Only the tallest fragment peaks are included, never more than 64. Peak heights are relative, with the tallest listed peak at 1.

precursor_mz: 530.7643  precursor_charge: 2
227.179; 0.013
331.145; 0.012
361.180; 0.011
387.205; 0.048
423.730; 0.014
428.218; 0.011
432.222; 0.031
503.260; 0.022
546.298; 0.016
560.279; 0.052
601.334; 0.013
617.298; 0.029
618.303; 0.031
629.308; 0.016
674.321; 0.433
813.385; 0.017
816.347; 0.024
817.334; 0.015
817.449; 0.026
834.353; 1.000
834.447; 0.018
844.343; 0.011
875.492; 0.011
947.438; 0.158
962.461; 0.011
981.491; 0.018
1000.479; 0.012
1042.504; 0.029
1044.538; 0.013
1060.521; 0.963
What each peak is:
mz,ion
227.179,b2
331.145,int LC[Carbamidomethyl]G
361.180,y3
387.205,b3
432.222,y4
503.260,y5
560.279,y6
617.298,y7
629.308,b7
674.321,y8
816.347,y9-H2O
817.334,y9-NH3
834.353,y9
947.438,y10
1060.521,parent
Top hit: LLC[Carbamidomethyl]GGGAAADR [confident]
Formula: C42H73N15O15S | Error: +0.9 ppm | Matched intensity: 92% | Backbone bonds with an ion: 8 of 10 | Precursor neutral mass: 1059.514 Da | Order taken from the database: A9-R11

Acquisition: The analysed material came from Mus musculus. Recorded for this sample: material: kidney. Protein digestion was performed with trypsin. Spectra from timsTOF Pro. Fragment peaks have been charge-reduced to 1+ wherever their charge could be determined.